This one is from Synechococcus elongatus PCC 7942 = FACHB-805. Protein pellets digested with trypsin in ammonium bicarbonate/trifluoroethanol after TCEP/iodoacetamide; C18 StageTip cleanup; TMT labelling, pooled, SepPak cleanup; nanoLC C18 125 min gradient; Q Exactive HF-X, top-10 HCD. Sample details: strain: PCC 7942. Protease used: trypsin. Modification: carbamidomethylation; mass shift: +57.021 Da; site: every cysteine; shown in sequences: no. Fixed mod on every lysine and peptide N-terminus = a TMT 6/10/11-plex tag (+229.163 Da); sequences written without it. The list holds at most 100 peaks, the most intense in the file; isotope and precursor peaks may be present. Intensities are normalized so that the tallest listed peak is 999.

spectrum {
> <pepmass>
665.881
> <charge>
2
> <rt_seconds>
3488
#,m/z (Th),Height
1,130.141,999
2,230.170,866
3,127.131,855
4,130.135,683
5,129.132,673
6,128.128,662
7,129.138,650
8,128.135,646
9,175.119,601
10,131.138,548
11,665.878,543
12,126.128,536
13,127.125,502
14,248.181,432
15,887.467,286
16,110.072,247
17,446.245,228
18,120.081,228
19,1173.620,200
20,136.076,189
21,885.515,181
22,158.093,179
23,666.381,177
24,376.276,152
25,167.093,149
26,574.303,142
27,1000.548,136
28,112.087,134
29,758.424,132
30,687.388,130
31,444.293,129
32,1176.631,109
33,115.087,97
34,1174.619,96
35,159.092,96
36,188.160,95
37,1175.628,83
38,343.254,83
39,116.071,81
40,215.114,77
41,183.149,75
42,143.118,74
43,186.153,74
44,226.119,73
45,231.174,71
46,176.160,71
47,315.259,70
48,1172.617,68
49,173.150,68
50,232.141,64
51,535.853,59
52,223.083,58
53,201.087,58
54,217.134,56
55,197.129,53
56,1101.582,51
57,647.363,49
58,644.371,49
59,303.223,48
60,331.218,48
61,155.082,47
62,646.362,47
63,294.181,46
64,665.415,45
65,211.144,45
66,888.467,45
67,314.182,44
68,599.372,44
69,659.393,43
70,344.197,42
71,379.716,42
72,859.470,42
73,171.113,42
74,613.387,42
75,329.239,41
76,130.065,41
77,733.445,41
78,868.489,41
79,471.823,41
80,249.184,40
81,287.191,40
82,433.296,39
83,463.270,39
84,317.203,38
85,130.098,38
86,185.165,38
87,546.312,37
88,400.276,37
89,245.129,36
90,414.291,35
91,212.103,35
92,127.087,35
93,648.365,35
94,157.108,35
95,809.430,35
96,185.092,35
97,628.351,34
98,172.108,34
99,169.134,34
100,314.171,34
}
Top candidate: TDQLAELVGR
Chance of being right: 99%
PTMs: only the fixed ones | Elemental formula: C54[13C]4H100N15[15N]O19 | Intensity explained: 71% | Backbone bonds with an ion: 9 of 9 | From protein: Periplasmic binding protein of ABC transporter for natural amino acids (Synpcc7942_1861, Q31M28) | Protein positions: 273-282 | Organism: Synechococcus elongatus | Stretches of unproven order: none
Matched peaks: 112.087 -> Imm-R-NH3; 126.128 -> reporter; 127.125 -> reporter; 127.131 -> reporter; 128.128 -> reporter; 128.135 -> reporter; 129.132 -> reporter; 129.138 -> reporter; 130.135 -> reporter; 130.141 -> reporter; 131.138 -> reporter; 157.108 -> y1-H2O; 158.093 -> y1-NH3; 175.119 -> y1; 215.114 -> y2-NH3; 230.170 -> intact tag; 231.174 -> intact tag isotope; 232.141 -> y2; 303.223 -> a1; 314.171 -> internal LAE; 314.182 -> y3-NH3; 331.218 -> b1; 444.293 -> y4; 446.245 -> b2; 546.312 -> a3; 574.303 -> b3; 644.371 -> y6; 659.393 -> a4; 665.878 -> prec++; 666.381 -> prec++ isotope; 687.388 -> b4; 758.424 -> b5; 859.470 -> a6; 868.489 -> y8-NH3; 885.515 -> y8; 887.467 -> b6; 888.467 -> b6 isotope; 1000.548 -> b7